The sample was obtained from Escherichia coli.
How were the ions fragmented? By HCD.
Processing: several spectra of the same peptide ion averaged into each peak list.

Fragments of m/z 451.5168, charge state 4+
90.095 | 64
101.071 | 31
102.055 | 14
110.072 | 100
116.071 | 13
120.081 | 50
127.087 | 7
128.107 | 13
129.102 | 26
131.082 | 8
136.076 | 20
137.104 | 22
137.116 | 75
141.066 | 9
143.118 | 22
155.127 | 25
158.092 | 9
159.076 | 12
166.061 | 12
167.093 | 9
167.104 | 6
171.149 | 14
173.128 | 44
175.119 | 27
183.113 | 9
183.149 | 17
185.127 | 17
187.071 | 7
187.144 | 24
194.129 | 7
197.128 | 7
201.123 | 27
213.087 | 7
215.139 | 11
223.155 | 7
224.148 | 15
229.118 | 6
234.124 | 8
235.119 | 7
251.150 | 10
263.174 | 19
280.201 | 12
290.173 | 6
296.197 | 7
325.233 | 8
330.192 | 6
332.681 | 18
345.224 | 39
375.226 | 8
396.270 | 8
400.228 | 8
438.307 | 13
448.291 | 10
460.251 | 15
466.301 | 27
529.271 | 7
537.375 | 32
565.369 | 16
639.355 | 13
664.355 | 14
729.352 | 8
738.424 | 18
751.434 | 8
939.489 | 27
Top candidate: LR(+10)VSVADVSKVDQAGLK(+8) (confidence 99%)
Formula: C65[13C]12H137N17[15N]6O25
Bonds covered: 9 of 16
From protein: PTS system glucose-specific EIICB component (ptsG, P69786)
Location: 425-441
Order taken from the database: L1-R2, V3-S4, A6-D7, V8-K10, D12-Q13, G15-L16
Peaks accounted for:
137.12 y1-18
537.38 a5
101.07 immonium Q
466.30 b4
155.13 y1
263.17 b2-17
738.42 y7
565.37 b5
438.31 a4
639.36 y6
280.20 b2
448.29 b4-18
751.43 b7
325.23 y3
396.27 y4